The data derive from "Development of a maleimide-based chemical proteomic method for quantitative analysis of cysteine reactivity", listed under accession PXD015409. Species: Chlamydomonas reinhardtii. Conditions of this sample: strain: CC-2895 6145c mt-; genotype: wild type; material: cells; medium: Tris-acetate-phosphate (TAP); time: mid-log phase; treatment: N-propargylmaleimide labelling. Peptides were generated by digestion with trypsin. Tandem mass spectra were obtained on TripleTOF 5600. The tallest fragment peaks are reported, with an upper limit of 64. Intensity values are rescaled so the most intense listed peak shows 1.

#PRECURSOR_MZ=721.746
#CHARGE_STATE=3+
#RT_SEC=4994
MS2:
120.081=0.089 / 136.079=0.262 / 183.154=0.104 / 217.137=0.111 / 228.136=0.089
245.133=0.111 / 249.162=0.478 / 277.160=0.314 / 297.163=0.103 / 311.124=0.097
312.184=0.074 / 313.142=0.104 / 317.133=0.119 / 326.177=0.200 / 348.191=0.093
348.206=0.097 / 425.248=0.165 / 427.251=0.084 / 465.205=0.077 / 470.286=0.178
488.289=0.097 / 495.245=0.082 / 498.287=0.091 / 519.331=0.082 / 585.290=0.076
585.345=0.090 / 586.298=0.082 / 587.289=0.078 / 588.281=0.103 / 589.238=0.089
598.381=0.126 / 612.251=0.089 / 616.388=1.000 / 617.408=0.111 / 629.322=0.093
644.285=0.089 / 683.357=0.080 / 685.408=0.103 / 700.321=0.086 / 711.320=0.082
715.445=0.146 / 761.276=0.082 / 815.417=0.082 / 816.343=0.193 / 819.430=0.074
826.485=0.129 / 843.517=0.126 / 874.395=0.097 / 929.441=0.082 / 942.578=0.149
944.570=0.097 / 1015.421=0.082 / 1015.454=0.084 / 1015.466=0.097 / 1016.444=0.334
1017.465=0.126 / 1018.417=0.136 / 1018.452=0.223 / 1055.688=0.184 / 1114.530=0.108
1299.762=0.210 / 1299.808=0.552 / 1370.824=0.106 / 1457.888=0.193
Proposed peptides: {"IYAMNLSAPFIVQVPPFKK": "secure, 99%"}
Modifications: none; Elemental formula: C105H163N23O24S; Protein: Adenosine kinase (CHLRE_03g204601v5, A0A2K3DZ72); Taxon: Chlamydomonas reinhardtii; Measured neutral mass: 2162.216 Da; Stretches of unproven order: I1-Y2, M4-S7, P9-I11, P16-K19
Ions assigned: 120.081 imm F, 249.162 a(2), 277.160 b(2), 348.191 b(3), 488.289 int. FIVQ, 519.331 y(4), 585.345 int. PFIVQ, 616.388 y(5), 715.445 y(6), 826.485 y(7)-17, 843.517 y(7), 942.578 y(8), 1299.762 y(11), 1370.824 y(12)